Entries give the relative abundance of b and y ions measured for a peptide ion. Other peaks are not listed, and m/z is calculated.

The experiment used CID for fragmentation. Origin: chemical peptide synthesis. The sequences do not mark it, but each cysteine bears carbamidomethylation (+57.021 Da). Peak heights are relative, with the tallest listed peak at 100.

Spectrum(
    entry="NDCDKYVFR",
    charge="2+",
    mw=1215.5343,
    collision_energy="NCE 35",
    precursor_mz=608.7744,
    data=[(175.119,2.3,"y1"),(230.077,5.0,"b2"),(317.118,0.1,"b5^2"),(322.187,20.2,"y2"),(356.711,3.3,"y5^2"),(390.108,6.3,"b3"),(414.224,3.3,"y6^2"),(421.256,26.7,"y3"),(448.184,0.1,"b7^2"),(494.239,100.0,"y7^2"),(505.135,11.2,"b4"),(551.753,28.3,"y8^2"),(584.319,52.6,"y4"),(633.230,2.5,"b5"),(712.414,36.1,"y5"),(796.293,6.4,"b6"),(827.441,21.9,"y6"),(895.361,7.6,"b7"),(987.472,13.1,"y7"),(1042.430,4.9,"b8"),(1102.499,0.9,"y8")]
)

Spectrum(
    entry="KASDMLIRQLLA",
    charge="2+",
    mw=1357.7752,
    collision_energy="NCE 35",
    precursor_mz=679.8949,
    data=[(200.139,0.7,"b2"),(203.139,0.5,"y2"),(287.171,0.8,"b3"),(316.223,1.4,"y3"),(323.665,0.1,"b6^2"),(357.237,0.3,"y6^2"),(380.207,0.1,"b7^2"),(402.198,8.6,"b4"),(444.282,0.8,"y4"),(458.258,1.6,"b8^2"),(479.299,0.6,"y8^2"),(522.287,5.8,"b9^2"),(533.239,2.4,"b5"),(578.829,30.6,"b10^2"),(600.383,15.6,"y5"),(635.371,100.0,"b11^2"),(646.323,5.1,"b6"),(713.467,10.0,"y6"),(759.407,8.1,"b7"),(826.551,7.5,"y7"),(915.508,4.5,"b8"),(957.591,19.0,"y8"),(1043.567,4.1,"b9"),(1072.618,3.2,"y9"),(1156.651,4.2,"b10"),(1159.650,10.1,"y10"),(1230.688,10.3,"y11"),(1269.735,0.1,"b11")]
)

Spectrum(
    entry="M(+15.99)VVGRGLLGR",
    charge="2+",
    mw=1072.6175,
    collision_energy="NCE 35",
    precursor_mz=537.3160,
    data=[(175.119,31.2,"y1"),(232.140,19.6,"y2"),(247.111,19.7,"b2"),(280.155,49.3,"b5^2"),(336.219,5.1,"y6^2"),(345.224,25.8,"y3"),(346.180,31.8,"b3"),(364.730,12.5,"y7^2"),(365.207,12.5,"b7^2"),(403.201,3.0,"b4"),(414.264,25.4,"y8^2"),(421.749,3.2,"b8^2"),(450.260,5.6,"b9^2"),(458.309,11.2,"y4"),(463.798,20.2,"y9^2"),(515.330,100.0,"y5"),(559.302,18.8,"b5"),(616.324,5.8,"b6"),(671.431,5.6,"y6"),(728.453,6.5,"y7"),(729.408,21.5,"b7"),(827.521,6.7,"y8"),(842.492,30.5,"b8"),(899.513,34.0,"b9"),(926.589,0.3,"y9")]
)

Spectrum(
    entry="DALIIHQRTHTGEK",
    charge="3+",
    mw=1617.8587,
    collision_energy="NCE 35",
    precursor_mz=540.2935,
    data=[(167.092,0.1,"y3^2"),(187.071,15.7,"b2"),(276.155,0.6,"y2"),(286.145,0.2,"y5^2"),(300.155,35.2,"b3"),(332.195,0.2,"b6^2"),(333.177,2.0,"y3"),(396.224,1.3,"b7^2"),(413.239,13.8,"b4"),(414.720,5.4,"y7^2"),(434.225,4.2,"y4"),(474.275,7.5,"b8^2"),(478.749,100.0,"y8^2"),(524.799,3.3,"b9^2"),(526.324,5.0,"b5"),(547.279,13.8,"y9^2"),(571.283,2.3,"y5"),(593.328,1.7,"b10^2"),(603.821,90.3,"y10^2"),(643.852,5.8,"b11^2"),(660.363,98.2,"y11^2"),(663.382,6.7,"b6"),(672.331,4.9,"y6"),(672.363,4.9,"b12^2"),(716.905,84.0,"y12^2"),(736.884,27.5,"b13^2"),(752.423,2.1,"y13^2"),(791.441,1.9,"b7"),(828.432,2.0,"y7"),(947.542,0.9,"b8"),(956.491,1.3,"y8"),(1048.590,0.1,"b9"),(1093.550,0.1,"y9"),(1185.649,0.1,"b10")]
)

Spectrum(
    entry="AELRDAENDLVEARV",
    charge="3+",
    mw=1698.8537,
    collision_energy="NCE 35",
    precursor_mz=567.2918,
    data=[(173.116,0.4,"y3^2"),(201.087,2.6,"b2"),(237.637,0.1,"y4^2"),(274.187,2.8,"y2"),(287.171,7.6,"y5^2"),(293.153,0.1,"b5^2"),(314.171,0.7,"b3"),(343.713,5.1,"y6^2"),(345.224,24.7,"y3"),(393.193,2.3,"b7^2"),(401.227,1.0,"y7^2"),(450.215,5.8,"b8^2"),(458.248,1.8,"y8^2"),(470.272,1.8,"b4"),(474.267,100.0,"y4"),(507.728,29.9,"b9^2"),(522.770,2.8,"y9^2"),(558.288,2.1,"y10^2"),(573.336,59.4,"y5"),(585.299,2.6,"b5"),(613.804,47.8,"b11^2"),(615.802,1.2,"y11^2"),(656.336,2.1,"b6"),(678.326,20.2,"b12^2"),(686.420,10.4,"y6"),(693.852,1.7,"y12^2"),(713.844,6.6,"b13^2"),(750.394,7.1,"y13^2"),(785.379,7.2,"b7"),(791.895,36.0,"b14^2"),(801.446,3.6,"y7"),(899.422,2.8,"b8"),(915.489,1.3,"y8"),(1014.449,15.0,"b9"),(1044.532,0.1,"y9"),(1115.569,0.1,"y10"),(1127.533,9.5,"b10"),(1226.601,0.3,"b11")]
)

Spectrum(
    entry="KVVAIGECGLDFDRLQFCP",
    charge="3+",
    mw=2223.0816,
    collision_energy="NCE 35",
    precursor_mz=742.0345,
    data=[(228.171,0.7,"b2"),(256.184,0.3,"b5^2"),(276.101,6.2,"y2"),(284.694,0.5,"b6^2"),(327.239,1.2,"b3"),(349.216,0.3,"b7^2"),(398.276,1.5,"b4"),(423.170,4.8,"y3"),(429.231,1.2,"b8^2"),(468.224,1.1,"y7^2"),(511.360,3.0,"b5"),(514.284,5.0,"b10^2"),(551.228,4.2,"y4"),(568.382,2.6,"b6"),(571.797,3.2,"b11^2"),(599.271,2.7,"y9^2"),(645.332,6.3,"b12^2"),(664.312,6.4,"y5"),(684.324,11.3,"y11^2"),(697.424,11.0,"b7"),(764.340,0.8,"y12^2"),(780.896,4.3,"b14^2"),(820.413,3.0,"y6"),(828.861,3.2,"y13^2"),(837.438,17.3,"b15^2"),(857.372,5.3,"y14^2"),(857.455,5.3,"b8"),(901.467,60.4,"b16^2"),(914.476,10.6,"b9"),(935.440,4.5,"y7"),(975.001,62.2,"b17^2"),(1027.560,3.0,"b10"),(1048.501,5.1,"y18^2"),(1055.016,100.0,"b18^2"),(1082.509,1.3,"y8"),(1142.587,0.8,"b11"),(1197.536,1.4,"y9"),(1289.656,0.1,"b12"),(1367.641,0.8,"y11"),(1404.683,0.2,"b13"),(1527.672,0.2,"y12")]
)

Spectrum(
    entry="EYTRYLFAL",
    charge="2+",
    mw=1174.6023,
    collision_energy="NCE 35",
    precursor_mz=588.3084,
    data=[(203.139,23.2,"y2"),(293.113,2.7,"b2"),(350.207,31.3,"y3"),(357.166,0.1,"b5^2"),(394.161,0.7,"b3"),(413.708,0.8,"b6^2"),(442.255,0.3,"y7^2"),(463.292,3.1,"y4"),(487.243,12.0,"b7^2"),(522.761,100.0,"b8^2"),(523.787,2.1,"y8^2"),(550.262,2.8,"b4"),(626.355,3.1,"y5"),(713.325,2.5,"b5"),(782.456,2.8,"y6"),(826.409,36.1,"b6"),(883.504,8.1,"y7"),(973.478,32.6,"b7"),(1044.515,11.2,"b8"),(1046.567,0.6,"y8")]
)

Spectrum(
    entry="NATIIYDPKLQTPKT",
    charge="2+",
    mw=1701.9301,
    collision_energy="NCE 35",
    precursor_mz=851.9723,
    data=[(248.160,0.5,"y2"),(287.135,2.3,"b3"),(345.213,6.9,"y3"),(400.219,7.2,"b4"),(408.253,0.2,"y7^2"),(446.261,4.7,"y4"),(456.779,0.9,"y8^2"),(508.774,0.1,"b9^2"),(513.303,11.3,"b5"),(514.293,2.1,"y9^2"),(565.316,0.3,"b10^2"),(574.320,2.9,"y5"),(595.824,1.8,"y10^2"),(629.346,0.3,"b11^2"),(652.366,9.6,"y11^2"),(676.366,3.7,"b6"),(679.869,0.6,"b12^2"),(687.404,3.9,"y6"),(708.909,15.3,"y12^2"),(728.396,0.9,"b13^2"),(759.432,24.1,"y13^2"),(791.393,20.8,"b7"),(792.443,8.6,"b14^2"),(794.951,4.4,"y14^2"),(815.499,1.8,"y7"),(888.446,0.2,"b8"),(912.551,100.0,"y8"),(1016.541,1.3,"b9"),(1027.578,25.0,"y9"),(1129.625,5.2,"b10"),(1190.642,51.5,"y10"),(1257.684,9.2,"b11"),(1303.726,37.2,"y11"),(1358.731,21.1,"b12"),(1416.810,7.8,"y12"),(1455.784,0.2,"b13"),(1517.857,1.7,"y13")]
)

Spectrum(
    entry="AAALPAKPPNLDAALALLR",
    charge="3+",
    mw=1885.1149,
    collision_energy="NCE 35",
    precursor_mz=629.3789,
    data=[(201.147,0.1,"y3^2"),(214.119,4.0,"b3"),(236.666,0.1,"y4^2"),(288.203,0.5,"y2"),(312.197,0.1,"b7^2"),(327.203,8.9,"b4"),(364.245,0.1,"y7^2"),(401.287,1.0,"y3"),(409.250,0.1,"b9^2"),(421.758,0.1,"y8^2"),(424.255,0.3,"b5"),(466.272,0.2,"b10^2"),(472.324,1.6,"y4"),(478.300,0.1,"y9^2"),(495.293,0.3,"b6"),(522.814,0.3,"b11^2"),(535.322,0.1,"y10^2"),(580.327,0.4,"b12^2"),(583.848,0.3,"y11^2"),(585.408,1.4,"y5"),(615.846,1.0,"b13^2"),(623.388,0.4,"b7"),(632.375,0.1,"y12^2"),(651.364,1.0,"b14^2"),(656.445,0.8,"y6"),(696.422,0.6,"y13^2"),(720.440,0.1,"b8"),(727.482,0.5,"y7"),(731.941,1.0,"y14^2"),(743.425,1.5,"b16^2"),(780.467,100.0,"y15^2"),(799.967,0.5,"b17^2"),(817.493,0.2,"b9"),(837.009,3.5,"y16^2"),(842.509,0.6,"y8"),(856.509,0.4,"b18^2"),(872.528,2.7,"y17^2"),(931.536,0.1,"b10"),(955.594,0.2,"y9"),(1044.620,0.1,"b11"),(1069.636,0.1,"y10"),(1159.647,0.1,"b12"),(1230.684,0.1,"b13"),(1263.742,0.2,"y12"),(1301.721,0.1,"b14")]
)